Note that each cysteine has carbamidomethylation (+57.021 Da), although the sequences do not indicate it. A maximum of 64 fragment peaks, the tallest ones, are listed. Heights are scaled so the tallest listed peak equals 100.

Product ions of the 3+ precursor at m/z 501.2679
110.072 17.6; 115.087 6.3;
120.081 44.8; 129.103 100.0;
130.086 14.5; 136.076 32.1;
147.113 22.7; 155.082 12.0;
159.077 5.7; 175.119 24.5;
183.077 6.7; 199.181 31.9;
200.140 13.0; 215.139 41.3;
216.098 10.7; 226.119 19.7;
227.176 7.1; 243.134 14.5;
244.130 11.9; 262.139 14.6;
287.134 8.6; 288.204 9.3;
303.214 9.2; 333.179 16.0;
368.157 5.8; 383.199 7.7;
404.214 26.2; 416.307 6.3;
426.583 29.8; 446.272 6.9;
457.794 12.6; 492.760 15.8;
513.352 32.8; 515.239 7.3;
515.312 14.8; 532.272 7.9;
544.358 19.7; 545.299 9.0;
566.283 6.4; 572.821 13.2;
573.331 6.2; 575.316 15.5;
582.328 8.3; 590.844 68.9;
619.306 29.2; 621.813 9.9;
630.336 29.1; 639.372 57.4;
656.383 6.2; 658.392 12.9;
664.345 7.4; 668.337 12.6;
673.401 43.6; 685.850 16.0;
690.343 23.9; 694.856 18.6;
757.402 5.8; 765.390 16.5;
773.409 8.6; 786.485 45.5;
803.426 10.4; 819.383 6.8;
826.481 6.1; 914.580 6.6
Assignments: y1-H2O at 129.10 | y6 at 786.49 | y5 at 673.40 | a2 at 215.14 | y10²⁺ at 630.34 | y1 at 147.11 | y4 at 544.36 | y11²⁺ at 694.86 | y11-H2O²⁺ at 685.85 | y8²⁺ at 515.31 | y1-NH3 at 130.09 | b2 at 243.13 | y9²⁺ at 572.82 | y3-NH3²⁺ at 200.14 | y7²⁺ at 457.79 | y2 at 303.21 | y7 at 914.58
ID: LEDDDKLEQIRK [0.99]
Modifications: none; Calculated mass: 1500.7784 Da; Error: +2.3 ppm; Matched intensity: 37%; Cleavages seen: 10 of 11; Residues the ladder does not order: Q9-I10

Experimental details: Sample: Homo sapiens. Sample conditions: material: colon mucosa biopsy (sigmoid); clinical group: ulcerative colitis (non-inflamed tissue); method: nanoLC C18, Q Exactive Plus, positive DDA, label-free. Fragmentation mode: HCD.